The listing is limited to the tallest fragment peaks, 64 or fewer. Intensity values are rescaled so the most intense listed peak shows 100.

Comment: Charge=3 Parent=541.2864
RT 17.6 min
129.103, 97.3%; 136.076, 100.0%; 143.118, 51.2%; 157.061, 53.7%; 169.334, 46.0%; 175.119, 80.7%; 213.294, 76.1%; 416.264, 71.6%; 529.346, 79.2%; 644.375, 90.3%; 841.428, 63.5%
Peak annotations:
| m/z | ion |
|---|---|
| 175.119 | y1 |
| 416.264 | y4 |
| 529.346 | y5 |
| 644.375 | y6 |
| 841.428 | b7 |
| 143.118 | a2 |
Potential peptides:
- GLREEQQHDLLAGR, 0.90
Monoisotopic mass: 1620.8332 Da | Precursor error: +2.6 ppm | Cleavages seen: 5 of 13 | Observed mass: 1620.837 Da | Residues the ladder does not order: G1-Q7, L11-G13

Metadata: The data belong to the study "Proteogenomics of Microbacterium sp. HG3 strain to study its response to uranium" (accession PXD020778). The sample was taken from Microbacterium sp. The sample: strain: HG3. Proteins were proteolysed with trypsin. Spectrometer: Q Exactive HF.